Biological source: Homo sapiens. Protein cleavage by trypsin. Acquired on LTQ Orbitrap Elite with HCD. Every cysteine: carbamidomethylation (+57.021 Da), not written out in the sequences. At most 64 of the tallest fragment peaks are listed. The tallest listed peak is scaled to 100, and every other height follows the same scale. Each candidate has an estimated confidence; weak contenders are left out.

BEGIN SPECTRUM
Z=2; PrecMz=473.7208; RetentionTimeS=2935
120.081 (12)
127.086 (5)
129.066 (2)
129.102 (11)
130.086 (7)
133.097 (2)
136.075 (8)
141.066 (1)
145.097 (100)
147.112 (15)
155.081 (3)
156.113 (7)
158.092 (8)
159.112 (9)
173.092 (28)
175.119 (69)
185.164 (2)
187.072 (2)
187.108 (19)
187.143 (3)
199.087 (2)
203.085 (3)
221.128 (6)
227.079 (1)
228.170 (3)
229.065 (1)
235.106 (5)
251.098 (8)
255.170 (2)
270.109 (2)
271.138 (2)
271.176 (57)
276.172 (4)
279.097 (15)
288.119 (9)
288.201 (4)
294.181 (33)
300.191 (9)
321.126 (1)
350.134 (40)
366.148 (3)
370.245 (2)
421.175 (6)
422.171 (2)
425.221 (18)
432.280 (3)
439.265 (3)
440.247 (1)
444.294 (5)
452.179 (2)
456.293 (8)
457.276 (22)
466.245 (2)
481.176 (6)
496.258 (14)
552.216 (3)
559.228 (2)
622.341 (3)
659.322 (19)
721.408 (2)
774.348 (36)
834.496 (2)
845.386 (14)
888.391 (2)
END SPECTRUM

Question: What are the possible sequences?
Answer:
1. TADYAMFK [99%]

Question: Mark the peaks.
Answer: {"y1": 147.112, "y2": 294.181, "y3": 425.221, "y4": 496.258, "y5": 659.322, "y6": 774.348, "y7": 845.386, "b2": 173.092, "b3": 288.119, "y1-18": 129.102, "y1-17": 130.086, "y2-18": 276.172, "b2-18": 155.081, "b3-18": 270.109, "a2": 145.097, "internal AD": 187.072, "internal AM": 203.085, "internal YA": 235.106, "internal DY": 279.097, "internal ADY": 350.134, "internal YAM": 366.148, "internal DYAM": 481.176, "imm. F": 120.081, "imm. Y": 136.075}

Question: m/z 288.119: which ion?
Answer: m/z 288.119 = b3; the first 3 residues (TAD), charge 1+.